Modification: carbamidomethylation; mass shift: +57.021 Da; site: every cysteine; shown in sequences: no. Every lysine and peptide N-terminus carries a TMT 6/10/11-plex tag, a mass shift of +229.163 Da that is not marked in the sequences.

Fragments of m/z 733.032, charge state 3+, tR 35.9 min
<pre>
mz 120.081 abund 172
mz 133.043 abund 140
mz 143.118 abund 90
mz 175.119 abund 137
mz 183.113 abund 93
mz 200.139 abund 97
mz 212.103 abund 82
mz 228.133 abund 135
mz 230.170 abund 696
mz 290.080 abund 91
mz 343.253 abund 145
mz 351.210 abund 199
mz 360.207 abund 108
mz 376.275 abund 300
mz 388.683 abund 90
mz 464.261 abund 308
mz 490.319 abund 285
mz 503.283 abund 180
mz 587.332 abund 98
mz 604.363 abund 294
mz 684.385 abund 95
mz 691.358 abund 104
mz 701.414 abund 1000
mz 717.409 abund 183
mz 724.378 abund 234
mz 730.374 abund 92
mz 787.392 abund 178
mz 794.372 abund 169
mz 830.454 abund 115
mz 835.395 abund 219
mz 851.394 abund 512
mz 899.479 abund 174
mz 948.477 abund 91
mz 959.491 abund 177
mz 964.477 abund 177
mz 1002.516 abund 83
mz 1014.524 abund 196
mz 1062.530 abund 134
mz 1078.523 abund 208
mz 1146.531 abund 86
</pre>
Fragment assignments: nothing assigned
Peptide call: unassigned
Neutral mass: 2196.074 Da

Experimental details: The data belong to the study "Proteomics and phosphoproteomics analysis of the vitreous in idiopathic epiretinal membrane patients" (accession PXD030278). Source species: Homo sapiens. Sample conditions: material: vitreous humor. Cleaved with trypsin. Note that the data were acquired on Orbitrap Exploris 480 with HCD fragmentation.